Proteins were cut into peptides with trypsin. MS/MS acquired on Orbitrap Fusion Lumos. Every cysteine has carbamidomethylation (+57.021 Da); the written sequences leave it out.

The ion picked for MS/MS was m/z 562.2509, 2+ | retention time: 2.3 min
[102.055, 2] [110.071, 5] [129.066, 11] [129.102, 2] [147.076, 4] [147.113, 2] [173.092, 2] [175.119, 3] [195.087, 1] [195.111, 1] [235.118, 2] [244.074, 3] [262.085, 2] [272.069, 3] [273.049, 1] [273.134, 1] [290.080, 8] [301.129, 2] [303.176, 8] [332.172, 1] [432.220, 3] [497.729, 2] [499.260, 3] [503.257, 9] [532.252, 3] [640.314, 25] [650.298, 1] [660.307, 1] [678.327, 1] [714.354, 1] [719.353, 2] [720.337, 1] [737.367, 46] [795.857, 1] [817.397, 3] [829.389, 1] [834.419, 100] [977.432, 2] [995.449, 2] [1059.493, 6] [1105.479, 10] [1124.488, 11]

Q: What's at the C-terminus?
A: Arginine (R).

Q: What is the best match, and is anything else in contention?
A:
- ECPPHAEQR, probability 99%

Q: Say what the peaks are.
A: 175.119 (y1); 303.176 (y2); 432.220 (y3); 503.257 (y4); 640.314 (y5); 737.367 (y6); 834.419 (y7); 497.729 (y8²⁺); 290.080 (b2); 719.353 (y6-H2O); 720.337 (y6-NH3); 817.397 (y7-NH3); 977.432 (y8-NH3); 272.069 (b2-H2O); 102.055 (a1); 262.085 (a2); 195.111 (int PP); 235.118 (int PH); 332.172 (int PPH); 532.252 (int PPHAE); 660.307 (int PPHAEQ); 110.071 (imm(H))